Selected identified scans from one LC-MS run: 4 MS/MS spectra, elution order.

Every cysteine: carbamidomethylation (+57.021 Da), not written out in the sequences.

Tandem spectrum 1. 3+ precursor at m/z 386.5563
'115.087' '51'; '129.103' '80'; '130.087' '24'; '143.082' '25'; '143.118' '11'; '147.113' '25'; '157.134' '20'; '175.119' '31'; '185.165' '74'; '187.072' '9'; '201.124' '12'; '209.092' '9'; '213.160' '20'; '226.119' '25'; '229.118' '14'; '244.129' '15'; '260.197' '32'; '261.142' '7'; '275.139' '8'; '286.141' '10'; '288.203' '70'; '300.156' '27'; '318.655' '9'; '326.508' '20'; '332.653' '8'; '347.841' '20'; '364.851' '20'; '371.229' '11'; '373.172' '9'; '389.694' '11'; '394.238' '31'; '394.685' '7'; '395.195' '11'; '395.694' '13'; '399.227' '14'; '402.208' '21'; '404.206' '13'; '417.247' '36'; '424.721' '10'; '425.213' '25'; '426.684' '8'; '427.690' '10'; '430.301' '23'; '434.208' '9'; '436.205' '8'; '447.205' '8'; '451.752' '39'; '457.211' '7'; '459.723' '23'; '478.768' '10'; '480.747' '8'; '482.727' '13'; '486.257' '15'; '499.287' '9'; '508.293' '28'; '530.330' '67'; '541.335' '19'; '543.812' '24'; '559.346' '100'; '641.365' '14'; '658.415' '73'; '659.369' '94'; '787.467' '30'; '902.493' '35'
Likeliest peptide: AALDKEIEIR, almost certain, 99%
Calculated mass: 1156.6452 Da
Ion assignments: 115.087: a2; 143.082: b2; 175.119: y1; 288.203: y2; 300.156: int. ALD; 371.229: int. KEI; 373.172: int. DKE; 394.238: y6 2+; 417.247: y3; 451.752: y7 2+; 486.257: int. LDKE; 499.287: b5; 508.293: y8 2+; 530.330: y4; 543.812: y9 2+; 641.365: y5-H2O; 659.369: y5; 787.467: y6; 902.493: y7

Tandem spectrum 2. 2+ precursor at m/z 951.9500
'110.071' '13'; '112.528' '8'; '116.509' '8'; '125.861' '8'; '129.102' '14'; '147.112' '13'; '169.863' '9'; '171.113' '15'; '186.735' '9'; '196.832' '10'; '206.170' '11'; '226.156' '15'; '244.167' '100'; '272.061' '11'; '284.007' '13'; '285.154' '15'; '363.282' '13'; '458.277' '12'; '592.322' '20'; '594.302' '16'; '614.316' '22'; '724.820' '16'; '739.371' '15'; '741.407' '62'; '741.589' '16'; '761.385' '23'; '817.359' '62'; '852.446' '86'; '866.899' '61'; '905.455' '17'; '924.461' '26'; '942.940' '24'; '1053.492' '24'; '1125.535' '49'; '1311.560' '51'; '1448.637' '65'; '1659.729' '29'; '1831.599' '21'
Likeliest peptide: VAVGQHEEEYFSGPEPK, almost certain, 99%
Calculated mass: 1901.8796 Da
Ion assignments: 110.071: imm. H; 129.102: y1-H2O; 147.112: y1; 171.113: b2; 226.156: y2-H2O; 244.167: y2; 285.154: int. VGQ; 592.322: b6; 614.316: y6; 724.820: y12 2+; 761.385: y7; 817.359: y14 2+; 866.899: y15 2+; 942.940: prec-H2O 2+; 1053.492: y9; 1448.637: y12; 1659.729: b15

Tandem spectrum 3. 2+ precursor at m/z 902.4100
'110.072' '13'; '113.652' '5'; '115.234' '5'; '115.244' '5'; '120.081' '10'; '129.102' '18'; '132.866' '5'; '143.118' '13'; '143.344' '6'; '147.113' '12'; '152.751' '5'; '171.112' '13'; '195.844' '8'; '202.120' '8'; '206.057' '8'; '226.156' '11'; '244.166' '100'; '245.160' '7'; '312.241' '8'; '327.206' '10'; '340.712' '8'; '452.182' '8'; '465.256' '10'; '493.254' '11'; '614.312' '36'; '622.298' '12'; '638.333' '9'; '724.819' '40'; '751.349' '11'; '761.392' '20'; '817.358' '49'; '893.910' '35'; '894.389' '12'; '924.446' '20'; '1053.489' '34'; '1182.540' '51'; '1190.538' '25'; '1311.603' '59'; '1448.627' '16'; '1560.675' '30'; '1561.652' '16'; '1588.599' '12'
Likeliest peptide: AVGQHEEEYFSGPEPK, almost certain, 99%
Calculated mass: 1802.8111 Da
Ion assignments: 110.072: imm. H; 120.081: imm. F; 129.102: y1-H2O; 143.118: a2; 147.113: y1; 171.112: b2; 226.156: y2-H2O; 244.166: y2; 465.256: a5; 493.254: b5; 614.312: y6; 622.298: b6; 724.819: y12 2+; 751.349: b7; 761.392: y7; 817.358: y14 2+; 893.910: prec-NH3 2+; 924.446: y8; 1053.489: y9; 1182.540: y10; 1448.627: y12; 1560.675: b14

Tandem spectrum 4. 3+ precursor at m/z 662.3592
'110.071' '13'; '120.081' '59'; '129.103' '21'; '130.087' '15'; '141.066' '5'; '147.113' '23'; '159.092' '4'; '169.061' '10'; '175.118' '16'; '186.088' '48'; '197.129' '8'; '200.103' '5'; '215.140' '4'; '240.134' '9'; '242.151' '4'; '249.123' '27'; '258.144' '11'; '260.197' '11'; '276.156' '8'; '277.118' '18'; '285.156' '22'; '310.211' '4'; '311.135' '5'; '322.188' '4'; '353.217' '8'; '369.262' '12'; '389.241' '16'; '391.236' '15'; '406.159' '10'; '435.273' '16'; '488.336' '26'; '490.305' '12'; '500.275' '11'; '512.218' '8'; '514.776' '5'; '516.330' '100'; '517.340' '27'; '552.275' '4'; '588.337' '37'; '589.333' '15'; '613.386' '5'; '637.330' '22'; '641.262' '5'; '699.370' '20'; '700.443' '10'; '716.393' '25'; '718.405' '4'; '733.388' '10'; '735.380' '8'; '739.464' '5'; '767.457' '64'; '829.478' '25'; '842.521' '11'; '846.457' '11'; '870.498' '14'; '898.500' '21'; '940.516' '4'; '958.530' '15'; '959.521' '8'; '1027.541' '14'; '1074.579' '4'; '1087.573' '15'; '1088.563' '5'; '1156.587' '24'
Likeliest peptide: RLVFPPGMEELQAQLEK, almost certain, 99%
Calculated mass: 1984.0452 Da
Ion assignments: 120.081: imm. F; 129.103: y1-H2O; 130.087: y1-NH3; 147.113: y1; 200.103: int. QA; 242.151: int. LQ; 258.144: y2-H2O; 276.156: y2; 369.262: b3; 389.241: y3; 488.336: a4; 500.275: y4-NH3; 512.218: int. PPGME; 516.330: b4; 588.337: y5; 613.386: b5; 641.262: int. PPGMEE; 699.370: b12 2+; 716.393: y6; 735.380: y13 2+; 739.464: a7; 767.457: b7; 829.478: y7; 846.457: b15-H2O 2+; 898.500: b8; 940.516: y8-H2O; 958.530: y8; 1027.541: b9; 1087.573: y9; 1156.587: b10

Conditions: Organism: Homo sapiens. Method used for fragmentation: HCD.